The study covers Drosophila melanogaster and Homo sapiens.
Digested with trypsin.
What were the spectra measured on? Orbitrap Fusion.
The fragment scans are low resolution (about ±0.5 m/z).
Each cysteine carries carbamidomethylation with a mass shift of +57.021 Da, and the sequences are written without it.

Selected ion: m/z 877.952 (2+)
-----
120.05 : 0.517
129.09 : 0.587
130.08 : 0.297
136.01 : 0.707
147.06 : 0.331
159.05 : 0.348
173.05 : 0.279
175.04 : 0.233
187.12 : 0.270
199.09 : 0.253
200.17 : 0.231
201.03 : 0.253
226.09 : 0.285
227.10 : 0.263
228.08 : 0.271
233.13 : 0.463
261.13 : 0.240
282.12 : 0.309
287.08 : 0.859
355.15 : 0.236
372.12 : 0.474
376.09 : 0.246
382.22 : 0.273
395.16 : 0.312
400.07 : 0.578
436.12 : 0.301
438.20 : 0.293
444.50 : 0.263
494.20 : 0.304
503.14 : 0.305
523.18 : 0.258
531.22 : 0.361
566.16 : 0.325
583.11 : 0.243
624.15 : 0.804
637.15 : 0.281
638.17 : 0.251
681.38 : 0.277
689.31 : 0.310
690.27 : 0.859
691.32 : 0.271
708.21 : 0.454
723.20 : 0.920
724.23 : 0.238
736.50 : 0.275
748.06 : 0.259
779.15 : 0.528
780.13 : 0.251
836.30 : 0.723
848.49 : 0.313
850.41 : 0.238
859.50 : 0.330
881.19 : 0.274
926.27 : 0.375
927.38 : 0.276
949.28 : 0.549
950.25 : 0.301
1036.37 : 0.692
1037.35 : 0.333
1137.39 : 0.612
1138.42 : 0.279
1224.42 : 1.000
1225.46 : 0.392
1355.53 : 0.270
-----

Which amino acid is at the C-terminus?
Arginine [R].

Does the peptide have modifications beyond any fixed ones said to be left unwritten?
No, nothing to report.

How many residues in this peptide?
It contains 17 residues.

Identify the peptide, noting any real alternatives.
TANLMSTSLIVTSSSSR
Probability correct: 0.99

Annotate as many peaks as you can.
1224.42 y12 | 723.20 y7 | 287.08 b3 | 624.15 y6 | 836.30 y8 | 1036.37 y10 | 1137.39 y11 | 400.07 b4 | 949.28 y9 | 1225.46 y12 iso1 | 531.22 b5 | 1037.35 y10 iso1 | 950.25 y9 iso1 | 436.12 y4 | 1138.42 y11 iso1 | 173.05 b2 | 382.22 b4-H2O | 1355.53 y13 | 523.18 y5 | 724.23 y7 iso1 | 175.04 y1

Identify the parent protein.
Ensconsin, isoform F (ens, A8JNK1, Drosophila melanogaster), residues 682 to 698; number of other genes with the same peptide: 1.